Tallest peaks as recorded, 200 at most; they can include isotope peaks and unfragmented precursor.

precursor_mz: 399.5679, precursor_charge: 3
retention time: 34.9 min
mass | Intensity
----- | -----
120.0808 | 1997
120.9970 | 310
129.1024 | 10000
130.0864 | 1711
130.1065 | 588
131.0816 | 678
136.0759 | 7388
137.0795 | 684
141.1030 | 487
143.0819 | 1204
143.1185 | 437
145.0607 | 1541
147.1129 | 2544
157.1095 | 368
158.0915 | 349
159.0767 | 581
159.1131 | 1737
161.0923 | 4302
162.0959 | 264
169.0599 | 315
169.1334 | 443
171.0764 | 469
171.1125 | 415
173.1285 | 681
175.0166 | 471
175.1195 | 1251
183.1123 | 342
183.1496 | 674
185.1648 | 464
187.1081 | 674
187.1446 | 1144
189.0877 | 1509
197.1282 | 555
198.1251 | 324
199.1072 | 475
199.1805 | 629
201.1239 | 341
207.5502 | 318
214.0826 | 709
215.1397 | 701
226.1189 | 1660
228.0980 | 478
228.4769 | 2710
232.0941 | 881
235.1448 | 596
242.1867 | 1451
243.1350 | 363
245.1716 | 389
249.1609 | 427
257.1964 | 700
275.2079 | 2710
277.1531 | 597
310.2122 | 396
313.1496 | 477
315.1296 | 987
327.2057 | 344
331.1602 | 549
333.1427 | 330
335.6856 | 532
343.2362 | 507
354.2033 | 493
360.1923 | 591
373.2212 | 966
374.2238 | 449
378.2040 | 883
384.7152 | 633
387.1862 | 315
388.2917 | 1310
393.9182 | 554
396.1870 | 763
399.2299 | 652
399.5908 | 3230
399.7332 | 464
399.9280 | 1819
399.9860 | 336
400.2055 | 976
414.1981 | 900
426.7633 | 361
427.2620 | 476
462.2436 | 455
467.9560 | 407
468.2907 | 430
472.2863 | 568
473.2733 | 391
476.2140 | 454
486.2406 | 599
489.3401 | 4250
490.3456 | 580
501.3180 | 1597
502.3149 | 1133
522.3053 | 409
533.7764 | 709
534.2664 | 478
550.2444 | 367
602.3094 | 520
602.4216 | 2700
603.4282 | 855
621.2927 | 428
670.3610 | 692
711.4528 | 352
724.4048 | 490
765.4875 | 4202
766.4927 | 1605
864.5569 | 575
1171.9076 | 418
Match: TSGSVYITLKK (99%)
Error: +0.5 ppm | Bond coverage: 8 of 10 | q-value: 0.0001 | Observed mass: 1195.682 Da | Order not fixed by the main ion series: T1-S2, G3-S4
Identified fragments: 129.1024 -> y1-18 | 130.0864 -> y1-17 | 130.1065 -> y1-18+i | 136.0759 -> imm Y | 137.0795 -> imm Y+i | 147.1129 -> y1 | 161.0923 -> a2 | 162.0959 -> a2+i | 171.0764 -> b2-18 | 189.0877 -> b2 | 214.0826 -> internal SGS-18 | 228.0980 -> b3-18 | 232.0941 -> internal SGS | 245.1716 -> y4(2+) | 257.1964 -> y2-18 | 275.2079 -> y2 | 315.1296 -> b4-18 | 331.1602 -> internal SGSV | 333.1427 -> b4 | 343.2362 -> internal TLK | 360.1923 -> internal YIT-18 | 378.2040 -> internal YIT | 388.2917 -> y3 | 414.1981 -> b5-18 | 489.3401 -> y4 | 490.3456 -> y4+i | 602.4216 -> y5 | 603.4282 -> y5+i | 765.4875 -> y6 | 766.4927 -> y6+i | 864.5569 -> y7

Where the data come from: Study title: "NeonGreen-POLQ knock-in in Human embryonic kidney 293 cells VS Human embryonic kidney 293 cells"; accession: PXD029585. Taxonomy: Homo sapiens. Sample conditions: strain: HEK-293T; material: nuclear extract; extract: mNeonGreen-Trap immunoprecipitation. The digest was prepared with trypsin. These are HCD spectra acquired on Orbitrap Exploris 480.